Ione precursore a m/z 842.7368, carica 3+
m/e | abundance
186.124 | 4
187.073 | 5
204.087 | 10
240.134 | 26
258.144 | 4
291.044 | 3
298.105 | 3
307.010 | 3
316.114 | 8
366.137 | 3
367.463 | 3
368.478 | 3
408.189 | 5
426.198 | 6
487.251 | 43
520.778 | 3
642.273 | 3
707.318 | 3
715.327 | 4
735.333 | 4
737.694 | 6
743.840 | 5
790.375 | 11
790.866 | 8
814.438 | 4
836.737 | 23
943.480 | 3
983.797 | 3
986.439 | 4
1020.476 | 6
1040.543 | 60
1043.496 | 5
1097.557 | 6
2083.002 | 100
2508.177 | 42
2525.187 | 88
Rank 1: EGEKPDEKESGDK(cam)PEAQKPNEK
Posterior probability: 10%
Alternative assignments: EGEKPDEK(cam)ESGDKPEAQKPNEK (confidence 10%); EGEKPDE(cam)KESGDKPEAQKPNEK (confidence 5%); EGEKPDEKE(cam)SGDKPEAQKPNEK (confidence 5%)
Measured neutral mass: 2525.189 Da
Fragment assignments (first sequence): 2083.002 y18, 1040.543 y9, 487.251 y4, 836.737 precursor-18^3+, 316.114 b3, 426.198 b4-18, 1020.476 b18^2+, 1097.557 y19-17^2+, 743.840 b13^2+, 187.073 b2, 735.333 b13-17^2+, 258.144 y2-18, 814.438 y7, 520.778 y9^2+, 943.480 y8, 642.273 b12-18^2+, 298.105 b3-18

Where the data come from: Taxon: Mus musculus. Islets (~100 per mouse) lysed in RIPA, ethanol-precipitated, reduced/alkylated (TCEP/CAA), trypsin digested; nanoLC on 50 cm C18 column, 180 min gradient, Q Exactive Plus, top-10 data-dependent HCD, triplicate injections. Recorded for this sample: strain: NOD; material: pancreatic islets. The digesting enzyme was trypsin. Note that fragments of known charge are reported as if singly charged.